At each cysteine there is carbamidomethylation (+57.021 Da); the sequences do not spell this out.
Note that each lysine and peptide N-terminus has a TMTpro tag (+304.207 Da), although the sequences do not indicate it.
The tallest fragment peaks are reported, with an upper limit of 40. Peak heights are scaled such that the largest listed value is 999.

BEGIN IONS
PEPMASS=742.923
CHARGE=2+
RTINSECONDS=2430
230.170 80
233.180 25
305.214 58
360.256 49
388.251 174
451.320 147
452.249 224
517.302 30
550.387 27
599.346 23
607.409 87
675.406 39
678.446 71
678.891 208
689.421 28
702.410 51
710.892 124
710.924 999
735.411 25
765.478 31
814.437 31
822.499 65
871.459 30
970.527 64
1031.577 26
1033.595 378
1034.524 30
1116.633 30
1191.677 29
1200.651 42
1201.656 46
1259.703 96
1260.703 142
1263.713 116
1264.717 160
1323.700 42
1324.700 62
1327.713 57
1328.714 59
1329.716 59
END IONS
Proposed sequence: M(+15.99)PNGSAGVK
Match probability: 0.99
Runners-up: none
Intensity explained: 56%
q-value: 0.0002
Neutral mass: 1483.831 Da
Residues the ladder does not order: P2-N3
Identified fragments: 710.924 = precursor-CH4SO²⁺, 1033.595 = y8, 452.249 = b1, 451.320 = y1, 607.409 = y3, 678.446 = y4, 822.499 = y6, 970.527 = b8-CH4SO, 305.214 = cleaved tag, 814.437 = b6-CH4SO, 765.478 = y5, 1034.524 = b8, 871.459 = b7-CH4SO, 517.302 = y8²⁺, 550.387 = y2, 599.346 = b3-CH4SO

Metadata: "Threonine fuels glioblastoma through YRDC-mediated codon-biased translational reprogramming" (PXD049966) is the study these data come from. The sample derives from Homo sapiens. The peptides result from digestion with trypsin. Tandem mass spectra were obtained on Orbitrap Fusion Lumos by means of HCD fragmentation.